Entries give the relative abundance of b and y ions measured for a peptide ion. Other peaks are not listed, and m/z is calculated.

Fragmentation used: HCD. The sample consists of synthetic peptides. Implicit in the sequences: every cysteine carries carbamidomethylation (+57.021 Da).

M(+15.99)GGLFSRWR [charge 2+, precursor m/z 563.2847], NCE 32
175.119: 1.000 (y1)
205.064: 0.417 (b2)
262.086: 0.347 (b3)
361.198: 0.382 (y2)
375.170: 0.148 (b4)
461.256: 0.165 (y7(2+))
489.767: 0.606 (y8(2+))
604.331: 0.128 (y4)
751.400: 0.162 (y5)
765.371: 0.238 (b7)
978.527: 0.165 (y8)

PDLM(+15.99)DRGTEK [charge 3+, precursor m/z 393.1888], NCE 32
147.113: 1.000 (y1)
213.087: 0.849 (b2)
276.155: 0.115 (y2)
295.666: 0.130 (y5(2+))
326.171: 0.152 (b3)
353.180: 0.073 (y6(2+))
372.671: 0.038 (b6(2+))
377.203: 0.020 (y3)
401.182: 0.074 (b7(2+))
426.698: 0.233 (y7(2+))
434.225: 0.152 (y4)
473.206: 0.020 (b4)
483.240: 0.467 (y8(2+))
516.227: 0.091 (b9(2+))
540.753: 0.835 (y9(2+))
588.233: 0.016 (b5)
590.326: 0.266 (y5)
705.353: 0.293 (y6)
801.356: 0.043 (b7)
852.388: 0.341 (y7)
902.404: 0.020 (b8)

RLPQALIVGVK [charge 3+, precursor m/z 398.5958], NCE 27
147.113: 0.281 (y1)
184.126: 0.060 (b3(2+))
201.639: 0.033 (y4(2+))
246.181: 0.070 (y2)
248.156: 0.221 (b4(2+))
258.181: 0.052 (y5(2+))
270.192: 0.390 (b2)
283.674: 0.175 (b5(2+))
303.203: 0.429 (y3)
314.723: 0.043 (y6(2+))
340.216: 0.032 (b6(2+))
367.245: 0.044 (b3)
402.271: 0.895 (y4)
495.304: 0.641 (b4)
515.355: 0.953 (y5)
566.341: 1.000 (b5)
628.439: 0.411 (y6)
679.425: 0.313 (b6)
699.476: 0.372 (y7)
792.509: 0.066 (b7)
827.535: 0.024 (y8)
948.599: 0.026 (b9)

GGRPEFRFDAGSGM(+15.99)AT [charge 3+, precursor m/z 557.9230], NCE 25
120.066: 0.263 (y1)
191.103: 0.178 (y2)
271.151: 0.021 (b3)
338.138: 0.010 (y3)
400.712: 0.010 (b7(2+))
497.247: 0.063 (b5)
531.759: 0.083 (b9(2+))
567.278: 0.022 (b10(2+))
595.789: 0.039 (b11(2+))
639.305: 0.061 (b12(2+))
667.815: 0.737 (b13(2+))
741.333: 1.000 (b14(2+))
776.852: 0.462 (b15(2+))

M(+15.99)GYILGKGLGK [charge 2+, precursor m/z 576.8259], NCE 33
147.113: 0.094 (y1)
204.134: 0.254 (y2)
205.064: 0.493 (b2)
317.218: 0.059 (y3)
336.724: 0.014 (y7(2+))
368.127: 1.000 (b3)
374.240: 0.289 (y4)
393.266: 0.036 (y8(2+))
474.797: 0.070 (y9(2+))
481.212: 0.181 (b4)
502.335: 0.088 (y5)
503.308: 0.047 (y10(2+))
559.356: 0.747 (y6)
594.296: 0.049 (b5)
651.317: 0.012 (b6)
672.440: 0.938 (y7)
779.412: 0.008 (b7)
785.524: 0.689 (y8)
836.433: 0.032 (b8)
948.588: 0.162 (y9)
1005.609: 0.148 (y10)

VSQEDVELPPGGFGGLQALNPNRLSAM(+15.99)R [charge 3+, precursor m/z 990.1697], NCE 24
175.119: 0.013 (y1)
297.157: 0.016 (y5(2+))
315.166: 0.008 (b3)
444.209: 0.019 (b4)
480.756: 0.007 (y8(2+))
559.236: 0.058 (b5)
658.304: 0.040 (b6)
787.347: 0.063 (b7)
807.431: 0.010 (y15(2+))
900.431: 0.132 (b8)
909.476: 0.012 (y17(2+))
937.986: 0.017 (y18(2+))
986.513: 0.049 (y19(2+))
1035.039: 1.000 (y20(2+))
1091.581: 0.118 (y21(2+))
1156.102: 0.134 (y22(2+))
1205.637: 0.034 (y23(2+))
1263.150: 0.031 (y24(2+))
1327.671: 0.020 (y25(2+))

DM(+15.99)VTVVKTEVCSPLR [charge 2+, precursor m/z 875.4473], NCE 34
175.119: 0.258 (y1)
263.070: 1.000 (b2)
362.138: 0.346 (b3)
385.256: 0.115 (y3)
463.186: 0.314 (b4)
472.288: 0.102 (y4)
481.242: 0.061 (y8(2+))
562.254: 0.075 (b5)
594.824: 0.091 (y10(2+))
632.318: 0.137 (y5)
644.358: 0.048 (y11(2+))
661.323: 0.047 (b6)
694.882: 0.177 (y12(2+))
731.387: 0.248 (y6)
744.416: 0.083 (y13(2+))
817.934: 0.092 (y14(2+))
860.429: 0.264 (y7)
961.477: 0.770 (y8)
1089.572: 0.811 (y9)
1188.641: 0.669 (y10)
1287.709: 0.198 (y11)
1388.757: 0.165 (y12)

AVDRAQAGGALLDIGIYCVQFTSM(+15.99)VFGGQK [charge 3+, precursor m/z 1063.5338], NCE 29
147.113: 0.351 (y1)
389.214: 0.896 (y4)
449.230: 0.332 (b10(2+))
536.283: 0.353 (y5)
619.828: 0.424 (b13(2+))
623.300: 0.242 (y11(2+))
704.881: 0.459 (b15(2+))
712.374: 0.389 (b7)
782.387: 0.337 (y7)
826.417: 0.305 (b9)
869.419: 0.609 (y8)
897.454: 0.659 (b10)
970.466: 0.546 (y9)
972.504: 0.379 (b19(2+))
1010.538: 0.386 (b11)
1036.533: 0.342 (b20(2+))
1117.535: 0.637 (y10)
1123.622: 0.486 (b12)
1160.591: 0.285 (b22(2+))
1238.649: 1.000 (b13)
1245.593: 0.727 (y11)
1277.625: 0.360 (b24(2+))
1344.662: 0.387 (y12)
1351.733: 0.334 (b14)
1408.754: 0.392 (b15)
1521.838: 0.322 (b16)
1667.756: 0.393 (y14)

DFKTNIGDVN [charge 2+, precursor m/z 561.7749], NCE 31
133.061: 1.000 (y1)
232.129: 0.223 (y2)
263.103: 0.063 (b2)
347.156: 0.010 (y3)
360.190: 0.016 (b6(2+))
388.701: 0.023 (b7(2+))
391.198: 0.042 (b3)
404.178: 0.048 (y4)
446.214: 0.071 (b8(2+))
492.245: 0.059 (b4)
517.262: 0.024 (y5)
606.288: 0.114 (b5)
631.305: 0.005 (y6)
719.372: 0.156 (b6)
732.352: 0.010 (y7)
776.394: 0.069 (b7)
860.447: 0.078 (y8)
891.421: 0.499 (b8)
990.489: 0.106 (b9)

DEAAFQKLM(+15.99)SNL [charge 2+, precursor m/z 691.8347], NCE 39
132.102: 0.032 (y1)
245.077: 1.000 (b2)
246.145: 0.025 (y2)
316.114: 0.521 (b3)
333.177: 0.018 (y3)
387.151: 0.117 (b4)
480.212: 0.014 (y4)
534.219: 0.018 (b5)
593.296: 0.009 (y5)
662.278: 0.007 (b6)
721.391: 0.035 (y6)
790.373: 0.006 (b7)
849.450: 0.013 (y7)
903.457: 0.018 (b8)
996.518: 0.009 (y8)

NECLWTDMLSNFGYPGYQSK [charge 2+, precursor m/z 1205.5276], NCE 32
147.113: 0.012 (y1)
234.145: 0.040 (y2)
244.093: 0.084 (b2)
362.203: 0.064 (y3)
404.123: 0.269 (b3)
517.208: 0.090 (b4)
525.267: 0.037 (y4)
582.288: 0.037 (y5)
679.341: 1.000 (y6)
703.287: 0.055 (b5)
804.334: 0.023 (b6)
842.404: 0.069 (y7)
899.426: 0.120 (y8)
919.361: 0.012 (b7)
1046.494: 0.069 (y9)
1050.402: 0.024 (b8)
1160.537: 0.054 (y10)
1163.486: 0.016 (b9)
1247.569: 0.114 (y11)
1360.653: 0.064 (y12)
1491.694: 0.048 (y13)
1606.721: 0.037 (y14)
1707.768: 0.058 (y15)
1893.848: 0.032 (y16)

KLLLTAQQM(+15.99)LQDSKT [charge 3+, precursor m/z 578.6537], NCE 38
120.066: 0.553 (y1)
242.186: 0.366 (b2)
248.160: 0.699 (y2)
289.643: 0.019 (y5(2+))
320.723: 0.051 (b6(2+))
335.193: 1.000 (y3)
346.185: 0.032 (y6(2+))
355.270: 0.833 (b3)
384.753: 0.155 (b7(2+))
419.702: 0.024 (y7(2+))
448.782: 0.098 (b8(2+))
450.219: 0.815 (y4)
468.354: 0.835 (b4)
483.732: 0.024 (y8(2+))
522.299: 0.071 (b9(2+))
569.402: 0.605 (b5)
578.278: 0.509 (y5)
583.280: 0.023 (y10(2+))
640.439: 0.592 (b6)
691.362: 0.490 (y6)
768.498: 0.411 (b7)
803.429: 0.029 (y14(2+))
838.398: 0.196 (y7)
896.556: 0.250 (b8)
966.456: 0.061 (y8)
1043.592: 0.061 (b9)

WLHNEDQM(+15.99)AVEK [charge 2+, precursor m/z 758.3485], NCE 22
147.113: 0.032 (y1)
276.155: 0.061 (y2)
300.171: 0.022 (b2)
375.224: 0.025 (y3)
437.230: 0.154 (b3)
551.273: 0.032 (b4)
571.240: 0.015 (b9(2+))
608.767: 1.000 (y10(2+))
620.774: 0.016 (b10(2+))
665.309: 0.090 (y11(2+))
680.315: 0.040 (b5)
685.296: 0.020 (b11(2+))
721.355: 0.042 (y6)
795.342: 0.070 (b6)
836.382: 0.038 (y7)
965.424: 0.042 (y8)
1079.467: 0.176 (y9)
1141.473: 0.015 (b9)
1216.526: 0.073 (y10)
1240.542: 0.086 (b10)
1369.584: 0.026 (b11)